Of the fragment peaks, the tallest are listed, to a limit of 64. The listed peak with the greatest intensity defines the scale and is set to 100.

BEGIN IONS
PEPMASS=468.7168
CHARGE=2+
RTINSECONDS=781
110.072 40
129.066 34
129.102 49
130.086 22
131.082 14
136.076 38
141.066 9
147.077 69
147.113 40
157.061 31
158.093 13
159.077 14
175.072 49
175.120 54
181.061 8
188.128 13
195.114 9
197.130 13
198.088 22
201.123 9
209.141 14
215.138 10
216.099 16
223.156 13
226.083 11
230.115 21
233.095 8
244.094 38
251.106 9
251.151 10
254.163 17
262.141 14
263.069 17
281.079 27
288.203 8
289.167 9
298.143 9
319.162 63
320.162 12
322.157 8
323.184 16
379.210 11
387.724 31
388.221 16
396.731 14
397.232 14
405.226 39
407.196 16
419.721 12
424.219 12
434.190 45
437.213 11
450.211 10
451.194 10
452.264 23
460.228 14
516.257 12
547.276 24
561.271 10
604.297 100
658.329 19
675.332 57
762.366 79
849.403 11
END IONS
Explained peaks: 147.113 y1, 262.141 y2, 319.162 y3, 434.190 y4, 547.276 y5, 604.297 y6, 675.332 y7, 762.366 y8, 849.403 y9, 175.072 b2, 129.102 y1-H2O, 130.086 y1-NH3, 157.061 b2-H2O, 244.094 b3-H2O, 147.077 a2, 129.066 AG internal, 131.082 SA-CO internal, 141.066 SA-H2O internal, 159.077 SA internal, 198.088 SAG-H2O internal, 216.099 SAG internal
Call: SSSAGLDGDK, high
Explained intensity: 54%
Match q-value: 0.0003
Taxon: Drosophila melanogaster
Measured neutral mass: 935.419 Da

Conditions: Source species: Drosophila melanogaster. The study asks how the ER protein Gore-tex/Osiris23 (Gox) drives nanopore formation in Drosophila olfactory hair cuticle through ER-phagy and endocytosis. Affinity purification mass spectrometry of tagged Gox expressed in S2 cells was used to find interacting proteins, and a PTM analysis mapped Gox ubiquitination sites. Conditions of this sample: strain: Schneider 2 (S2) cells; material: cultured cells; medium: Sf-900II serum-free medium. Peptides were generated by digestion with trypsin.